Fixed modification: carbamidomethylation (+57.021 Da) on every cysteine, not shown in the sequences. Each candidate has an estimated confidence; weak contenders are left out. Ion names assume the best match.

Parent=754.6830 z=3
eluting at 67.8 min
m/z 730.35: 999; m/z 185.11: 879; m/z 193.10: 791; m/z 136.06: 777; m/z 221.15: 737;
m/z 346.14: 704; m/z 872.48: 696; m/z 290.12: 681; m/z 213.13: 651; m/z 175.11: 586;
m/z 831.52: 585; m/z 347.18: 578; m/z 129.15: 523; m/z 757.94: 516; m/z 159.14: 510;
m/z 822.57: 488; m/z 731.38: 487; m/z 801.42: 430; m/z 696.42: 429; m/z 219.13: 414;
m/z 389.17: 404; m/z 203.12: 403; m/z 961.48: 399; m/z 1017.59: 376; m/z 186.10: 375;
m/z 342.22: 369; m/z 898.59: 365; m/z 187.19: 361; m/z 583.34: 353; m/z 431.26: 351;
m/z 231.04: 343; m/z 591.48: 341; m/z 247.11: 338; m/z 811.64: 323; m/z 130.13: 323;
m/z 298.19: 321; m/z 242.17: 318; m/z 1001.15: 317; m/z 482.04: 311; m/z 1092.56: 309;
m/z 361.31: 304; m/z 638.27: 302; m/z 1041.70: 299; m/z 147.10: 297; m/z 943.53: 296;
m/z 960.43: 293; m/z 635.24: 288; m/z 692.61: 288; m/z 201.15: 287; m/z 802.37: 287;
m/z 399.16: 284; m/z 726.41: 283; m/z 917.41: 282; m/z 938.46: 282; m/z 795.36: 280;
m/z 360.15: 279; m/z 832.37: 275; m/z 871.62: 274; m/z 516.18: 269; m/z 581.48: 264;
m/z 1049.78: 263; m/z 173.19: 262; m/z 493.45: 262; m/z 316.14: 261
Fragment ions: {"175.11": "y1", "730.35": "y6", "801.42": "y7", "938.46": "y8", "635.24": "y12 2+", "692.61": "y13 2+", "757.94": "y14 2+", "822.57": "y15 2+", "221.15": "b2", "1001.15": "b19 2+", "193.10": "a2", "136.06": "immonium Y", "802.37": "y7 M+1"}
Shortlist: {"GYSVLVEMDADGSHAPEELSR": "very strong"}
Mods: none | Chemical formula: C95H148N26O36S | Precursor mass error: +0.1 ppm | Explained intensity: 26% | Backbone bonds with an ion: 10 of 20 | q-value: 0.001 | From protein: Polyprenol monophosphomannose synthase (ppm1, A0QZ12) | Organism: Mycolicibacterium smegmatis

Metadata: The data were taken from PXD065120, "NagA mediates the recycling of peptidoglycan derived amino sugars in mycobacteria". The sample is from Mycolicibacterium smegmatis. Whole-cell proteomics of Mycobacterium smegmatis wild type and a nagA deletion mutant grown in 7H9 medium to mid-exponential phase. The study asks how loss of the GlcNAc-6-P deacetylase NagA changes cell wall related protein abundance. Enzymatic digestion was performed using trypsin. Acquired on Orbitrap Fusion. Fragment tolerance: 0.5 m/z.